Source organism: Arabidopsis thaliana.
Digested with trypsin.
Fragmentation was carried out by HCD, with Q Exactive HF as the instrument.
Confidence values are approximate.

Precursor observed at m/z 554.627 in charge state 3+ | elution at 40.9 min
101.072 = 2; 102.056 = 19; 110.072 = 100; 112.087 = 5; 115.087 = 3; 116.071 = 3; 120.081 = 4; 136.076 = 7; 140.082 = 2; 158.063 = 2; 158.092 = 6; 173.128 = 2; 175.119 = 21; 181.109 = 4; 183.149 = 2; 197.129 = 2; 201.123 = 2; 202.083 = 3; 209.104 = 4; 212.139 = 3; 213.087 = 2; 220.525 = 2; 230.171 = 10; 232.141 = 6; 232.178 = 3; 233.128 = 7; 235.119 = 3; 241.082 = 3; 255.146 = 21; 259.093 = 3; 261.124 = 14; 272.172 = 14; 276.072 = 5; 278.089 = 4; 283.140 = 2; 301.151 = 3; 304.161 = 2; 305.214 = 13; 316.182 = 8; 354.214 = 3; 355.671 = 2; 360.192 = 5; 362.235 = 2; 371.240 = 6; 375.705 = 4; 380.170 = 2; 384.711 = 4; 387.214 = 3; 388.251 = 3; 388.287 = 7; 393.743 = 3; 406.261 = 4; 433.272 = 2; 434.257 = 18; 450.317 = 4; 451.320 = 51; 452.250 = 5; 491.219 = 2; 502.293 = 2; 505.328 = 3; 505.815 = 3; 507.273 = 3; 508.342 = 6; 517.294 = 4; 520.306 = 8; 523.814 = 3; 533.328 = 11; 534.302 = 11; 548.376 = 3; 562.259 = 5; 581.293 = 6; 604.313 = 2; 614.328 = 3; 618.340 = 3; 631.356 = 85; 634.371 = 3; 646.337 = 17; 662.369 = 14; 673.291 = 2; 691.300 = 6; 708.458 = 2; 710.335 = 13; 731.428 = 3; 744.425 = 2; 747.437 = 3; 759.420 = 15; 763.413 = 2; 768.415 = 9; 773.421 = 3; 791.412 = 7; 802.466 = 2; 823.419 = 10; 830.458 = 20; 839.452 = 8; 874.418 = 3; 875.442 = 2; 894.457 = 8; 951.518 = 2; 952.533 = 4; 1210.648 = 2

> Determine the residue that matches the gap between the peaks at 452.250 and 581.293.
With a residue mass of 129.043, glutamate (E) matches the gap of 129.043.

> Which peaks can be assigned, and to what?
175.119,y1 +R
272.172,y2 +P
371.240,y3 +V
534.302,y4 +Y
631.356,y5 +P
316.182,y5 2+
768.415,y6 +H
384.711,y6 2+
839.452,y7 +A
952.533,y8 +L
452.250,b1 +[TMTpro]-M[Oxidation]
581.293,b2 +E
710.335,b3 +E
823.419,b4 +L
894.457,b5 +A
158.092,y1-NH3
255.146,y2-NH3
354.214,y3-NH3
614.328,y5-NH3
517.294,b2-CH4SO
646.337,b3-CH4SO
759.420,b4-CH4SO
830.458,b5-CH4SO
181.109,int. AH-CO
197.129,int. VP
209.104,int. AH
233.128,int. PY-CO
235.119,int. HP
241.082,int. EE-H2O
259.093,int. EE
261.124,int. PY
360.192,int. PYV
102.056,imm. E
110.072,imm. H
112.087,imm. R-NH3
136.076,imm. Y
305.214,whole tag

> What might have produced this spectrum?
[TMTpro]-M[Oxidation]EELAHPYVPR, high, 99%
Apparently also in the isolation window: [TMTpro]-GASINNLEAGSDGR (3+), giving y2 232.141, b2 433.272, y5 491.219, b3 520.306, y6 562.259, y7 691.300, b5 747.437